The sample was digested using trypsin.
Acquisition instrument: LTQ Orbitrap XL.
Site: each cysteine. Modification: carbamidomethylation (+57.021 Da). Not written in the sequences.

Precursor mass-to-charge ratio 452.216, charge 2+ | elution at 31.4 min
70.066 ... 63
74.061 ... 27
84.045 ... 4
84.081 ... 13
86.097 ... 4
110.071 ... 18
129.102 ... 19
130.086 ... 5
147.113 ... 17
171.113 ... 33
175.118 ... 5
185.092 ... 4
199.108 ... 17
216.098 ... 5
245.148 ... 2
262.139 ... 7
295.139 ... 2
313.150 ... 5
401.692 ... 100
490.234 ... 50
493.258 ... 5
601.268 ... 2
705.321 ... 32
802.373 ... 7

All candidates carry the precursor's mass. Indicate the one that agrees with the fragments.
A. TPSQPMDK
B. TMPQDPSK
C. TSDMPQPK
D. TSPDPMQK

Candidate A, TPSQPMDK.

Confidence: 0.99
Fragment annotation: 147.113: y1, 262.139: y2, 490.234: y4, 705.321: y6, 802.373: y7, 401.692: y7^2, 199.108: b2, 129.102: y1-H2O, 130.086: y1-NH3, 601.268: y5-NH3, 74.061: a1, 171.113: a2, 185.092: int. PS, 216.098: int. SQ, 295.139: int. PSQ-H2O, 313.150: int. PSQ, 70.066: Imm-P, 84.045: Imm-Q-NH3, 84.081: Imm-K-NH3